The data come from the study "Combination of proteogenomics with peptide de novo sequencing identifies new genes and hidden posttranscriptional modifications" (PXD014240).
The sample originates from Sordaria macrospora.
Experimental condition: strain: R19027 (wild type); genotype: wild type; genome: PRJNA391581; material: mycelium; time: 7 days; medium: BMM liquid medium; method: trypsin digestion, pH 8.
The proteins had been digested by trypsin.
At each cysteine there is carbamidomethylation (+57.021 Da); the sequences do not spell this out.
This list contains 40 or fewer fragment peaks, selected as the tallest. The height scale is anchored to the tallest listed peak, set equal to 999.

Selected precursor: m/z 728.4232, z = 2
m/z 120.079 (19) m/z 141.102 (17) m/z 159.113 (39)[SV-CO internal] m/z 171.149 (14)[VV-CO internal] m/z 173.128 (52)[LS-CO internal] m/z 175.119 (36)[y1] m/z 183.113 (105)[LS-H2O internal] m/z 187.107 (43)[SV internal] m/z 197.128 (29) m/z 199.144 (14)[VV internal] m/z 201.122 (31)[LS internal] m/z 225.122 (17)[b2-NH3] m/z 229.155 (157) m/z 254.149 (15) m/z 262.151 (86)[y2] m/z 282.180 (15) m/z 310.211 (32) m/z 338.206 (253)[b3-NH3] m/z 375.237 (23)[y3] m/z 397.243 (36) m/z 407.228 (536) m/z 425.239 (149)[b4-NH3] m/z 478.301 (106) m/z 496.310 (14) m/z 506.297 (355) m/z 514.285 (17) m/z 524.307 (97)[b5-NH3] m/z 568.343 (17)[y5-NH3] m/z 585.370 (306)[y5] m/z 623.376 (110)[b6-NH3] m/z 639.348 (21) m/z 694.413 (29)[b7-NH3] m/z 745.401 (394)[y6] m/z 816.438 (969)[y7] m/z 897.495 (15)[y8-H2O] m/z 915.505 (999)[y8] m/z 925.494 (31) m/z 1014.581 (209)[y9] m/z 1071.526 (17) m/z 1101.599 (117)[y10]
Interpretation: QILSVVACPLLSR [secure, 99%]
Precursor mass error: +2.7 ppm
Intensity explained: 74%
Backbone bonds with an ion: 9 of 12
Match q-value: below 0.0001
From protein: 3'(2'),5'-bisphosphate nucleotidase (SMACR_04112, A0A8S8ZIN2)
Position in protein: 180-192
Taxon: Sordaria macrospora
Residues whose order the peaks leave open: Q1-L3, P9-L10